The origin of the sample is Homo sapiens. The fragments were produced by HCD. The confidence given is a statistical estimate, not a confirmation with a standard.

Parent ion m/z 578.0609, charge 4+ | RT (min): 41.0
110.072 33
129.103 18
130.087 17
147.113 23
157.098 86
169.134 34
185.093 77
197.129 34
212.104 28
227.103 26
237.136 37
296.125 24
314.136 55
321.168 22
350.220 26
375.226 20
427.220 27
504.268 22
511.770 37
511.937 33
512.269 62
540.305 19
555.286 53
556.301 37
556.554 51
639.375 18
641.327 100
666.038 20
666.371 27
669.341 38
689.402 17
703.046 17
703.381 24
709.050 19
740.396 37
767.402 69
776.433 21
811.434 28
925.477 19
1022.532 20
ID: SPELIVHPVLDSPNAVHEVEK, 99%
Precursor mass error: +3.5 ppm; Matched intensity: 93%; Bonds covered: 17 of 20; Source protein: ATP-dependent (S)-NAD(P)H-hydrate dehydratase (NAXD, Q8IW45); Protein positions: 120-140; Organism: Homo sapiens; Observed mass: 2308.214 Da
Identified fragments: 641.327 (y5), 157.098 (a2), 185.093 (b2), 767.402 (y14 2+), 314.136 (b3), 555.286 (y10 2+), 556.554 (y20 4+ M+1), 669.341 (y12 2+), 556.301 (y20 4+), 740.396 (y6), 511.770 (y9 2+), 237.136 (int. VH), 197.129 (int. PV), 169.134 (int. PV-CO), 511.937 (y14 3+), 110.072 (H immonium), 212.104 (int. PN), 811.434 (y7), 427.220 (b4), 666.371 (y18 3+ M+1), 350.220 (int. IVH), 227.103 (int. PE), 296.125 (b3-H2O), 147.113 (y1), 321.168 (y5 2+), 504.268 (y4), 776.433 (b7), 375.226 (y3), 666.038 (y18 3+), 1022.532 (y9), 709.050 (y19 3+), 540.305 (b5), 925.477 (y8), 129.103 (y1-H2O), 639.375 (b6), 130.087 (y1-NH3), 689.402 (int. PELIVH)